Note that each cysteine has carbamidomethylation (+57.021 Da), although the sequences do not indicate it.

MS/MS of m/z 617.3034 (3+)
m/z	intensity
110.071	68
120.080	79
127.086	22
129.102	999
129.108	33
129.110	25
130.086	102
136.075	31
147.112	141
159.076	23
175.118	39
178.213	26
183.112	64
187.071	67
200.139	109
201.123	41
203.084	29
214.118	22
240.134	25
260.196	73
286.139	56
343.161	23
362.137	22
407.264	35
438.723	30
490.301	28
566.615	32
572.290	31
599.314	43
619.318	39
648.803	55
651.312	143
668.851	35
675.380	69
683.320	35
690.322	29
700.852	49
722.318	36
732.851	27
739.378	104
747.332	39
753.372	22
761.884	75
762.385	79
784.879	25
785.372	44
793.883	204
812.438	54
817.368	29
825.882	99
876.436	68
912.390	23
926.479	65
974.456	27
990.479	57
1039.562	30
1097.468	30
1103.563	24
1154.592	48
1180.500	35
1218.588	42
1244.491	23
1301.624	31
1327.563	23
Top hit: AKGEVM(+15.99)DLNHGQM(+15.99)FLK (99%)
Modifications: oxidation on M6 and oxidation on M13
Molecular formula: C79H128N22O25S2
Monoisotopic mass: 1848.8862 Da
Observed mass: 1848.888 Da
Residues the ladder does not order: A1-K2, G3-E4, G11-Q12
Fragment ions:
110.071	68	imm H
120.080	79	b3-H2O++
127.086	22	unknown
129.102	999	y1-H2O
129.108	33	unknown
129.110	25	unknown
130.086	102	y1-NH3
136.075	31	unknown
147.112	141	y1
159.076	23	unknown
175.118	39	unknown
178.213	26	unknown
183.112	64	b2-NH3
187.071	67	unknown
200.139	109	b2
201.123	41	unknown
203.084	29	unknown
214.118	22	unknown
240.134	25	b3-NH3
260.196	73	y2
286.139	56	int GEV
343.161	23	int DLN
362.137	22	int VM(+15.99)D
407.264	35	y3
438.723	30	y7++
490.301	28	y4-CH4SO
566.615	32	unknown
572.290	31	unknown
599.314	43	unknown
619.318	39	unknown
648.803	55	b12++
651.312	143	y11-CH4SO++
668.851	35	unknown
675.380	69	y6-CH4SO
683.320	35	y11++
690.322	29	unknown
700.852	49	y12-CH4SO++
722.318	36	b13++
732.851	27	y12++
739.378	104	y6
747.332	39	b7
753.372	22	unknown
761.884	75	unknown
762.385	79	unknown
784.879	25	unknown
785.372	44	unknown
793.883	204	y14-CH4SO++
812.438	54	y7-CH4SO
817.368	29	y14-NH3++
825.882	99	y14++
876.436	68	y7
912.390	23	unknown
926.479	65	y8-CH4SO
974.456	27	b9
990.479	57	y8
1039.562	30	y9-CH4SO
1097.468	30	unknown
1103.563	24	y9
1154.592	48	y10-CH4SO
1180.500	35	unknown
1218.588	42	y10
1244.491	23	unknown
1301.624	31	y11-CH4SO
1327.563	23	unknown

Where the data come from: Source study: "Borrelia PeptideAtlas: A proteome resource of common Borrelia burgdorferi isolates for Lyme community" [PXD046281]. Species of origin: Borreliella burgdorferi. Sample details: run type: fraction series; strain: B31-5A4; extract: total proteome, high pH reversed-phase fractionation; fraction: fraction 8.